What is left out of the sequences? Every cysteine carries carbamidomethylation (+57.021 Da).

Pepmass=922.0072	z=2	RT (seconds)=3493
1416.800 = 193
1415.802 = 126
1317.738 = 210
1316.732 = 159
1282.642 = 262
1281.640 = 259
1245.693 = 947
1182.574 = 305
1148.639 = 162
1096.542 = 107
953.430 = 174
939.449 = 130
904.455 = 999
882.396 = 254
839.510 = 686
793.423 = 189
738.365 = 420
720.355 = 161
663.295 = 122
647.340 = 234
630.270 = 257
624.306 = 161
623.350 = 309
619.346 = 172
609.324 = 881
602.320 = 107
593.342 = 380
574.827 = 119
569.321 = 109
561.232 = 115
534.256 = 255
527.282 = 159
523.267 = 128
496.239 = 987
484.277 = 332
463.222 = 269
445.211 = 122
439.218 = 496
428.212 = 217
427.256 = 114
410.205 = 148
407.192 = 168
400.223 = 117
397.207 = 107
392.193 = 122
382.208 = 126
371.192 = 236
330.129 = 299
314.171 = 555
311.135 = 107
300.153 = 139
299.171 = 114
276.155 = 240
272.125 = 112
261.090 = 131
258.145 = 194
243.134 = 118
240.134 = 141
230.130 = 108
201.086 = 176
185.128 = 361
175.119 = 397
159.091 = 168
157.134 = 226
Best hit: EAAGVVAPPPDPQRPLTK - 90%
Formula: C82H135N23O25 | Theoretical neutral mass: 1841.9999 Da | Matched intensity: 25% | Bond coverage: 7 of 17 | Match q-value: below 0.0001 | Protein: DNA translocase FtsK (SPO3416, Q5LMZ6) | Location: 326-343 | Species: Ruegeria pomeroyi | Measured neutral mass: 1842.000 Da | Order not fixed by the main ion series: E1-A2, G4-V5, P9-D11, P12-K18
Marked peaks: 839.510 = y7, 1148.639 = y10, 574.827 = y10++, 1245.693 = y11, 623.350 = y11++, 1316.732 = y12, 1415.802 = y13, 201.086 = b2, 272.125 = b3, 428.212 = b5, 527.282 = b6, 311.135 = b4-H2O, 410.205 = b5-H2O, 299.171 = int AAGV, 407.192 = int PPPD, 1317.738 = y12 iso1, 1416.800 = y13 iso1

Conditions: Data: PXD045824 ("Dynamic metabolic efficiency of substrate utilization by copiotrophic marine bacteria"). The study covers Alteromonas macleodii and Ruegeria pomeroyi DSS-3. Proteins were digested with trypsin. Recorded on Orbitrap Fusion.